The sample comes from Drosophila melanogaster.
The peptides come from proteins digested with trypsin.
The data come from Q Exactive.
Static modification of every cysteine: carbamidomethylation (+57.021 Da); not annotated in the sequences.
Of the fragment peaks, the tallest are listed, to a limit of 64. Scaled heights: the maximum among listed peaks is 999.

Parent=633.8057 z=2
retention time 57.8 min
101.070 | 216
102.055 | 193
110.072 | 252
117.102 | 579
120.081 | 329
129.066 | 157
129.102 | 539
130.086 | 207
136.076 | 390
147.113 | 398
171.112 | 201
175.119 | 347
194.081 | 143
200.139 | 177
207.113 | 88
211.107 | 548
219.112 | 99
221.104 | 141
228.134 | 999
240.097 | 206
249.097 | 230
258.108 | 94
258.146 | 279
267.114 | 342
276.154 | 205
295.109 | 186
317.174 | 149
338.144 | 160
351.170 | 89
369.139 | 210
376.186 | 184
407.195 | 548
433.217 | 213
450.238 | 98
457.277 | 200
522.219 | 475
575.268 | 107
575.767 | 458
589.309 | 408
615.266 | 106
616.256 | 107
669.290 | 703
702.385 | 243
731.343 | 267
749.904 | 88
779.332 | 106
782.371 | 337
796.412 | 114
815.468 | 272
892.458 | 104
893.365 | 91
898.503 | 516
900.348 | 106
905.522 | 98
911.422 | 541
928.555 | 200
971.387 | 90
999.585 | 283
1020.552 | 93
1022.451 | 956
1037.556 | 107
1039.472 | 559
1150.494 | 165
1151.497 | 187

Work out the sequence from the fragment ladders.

Precursor m/z = 633.8057, charge = 2+, neutral mass = 1265.597 Da.

Take water plus a proton (19.018) as the start and read the y series from the C-terminus:
y1 147.113: +128.095 = K
y2 276.154: +129.041 = E
y3 407.195: +131.041 = M
y4 522.219: +115.024 = D
y5 669.290: +147.071 = F
y6 782.371: +113.081 = L/I
y7 911.422: +129.051 = E
y8 1039.472: +128.050 = Q
From the last y ion up to MH+: 227.13 = tentatively A + R, or L/I + N, or Q + V, order unknown

Partial sequence: <gap 227.13>QELFDMEK. Read L as L or I.

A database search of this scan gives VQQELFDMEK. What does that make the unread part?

The gap of 227.13 is VQ, calculated 227.127.
Its calculated mass is 1265.596 Da, and the precursor gives 1265.597.

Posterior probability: 99%
Fragment assignments: b2 = 228.134, y8-NH3 = 1022.451, y5 = 669.290, y8 = 1039.472, b2-NH3 = 211.107, y3 = 407.195, y7 = 911.422, y1-H2O = 129.102, y4 = 522.219, y1 = 147.113, y6 = 782.371, F immonium = 120.081, y2-H2O = 258.146, Q immonium = 101.070, y1-NH3 = 130.086, internal-QE-H2O = 240.097, y2 = 276.154, E immonium = 102.055, internal-LFD = 376.186, a2 = 200.139, y9-H2O++ = 575.268, internal-QE = 258.108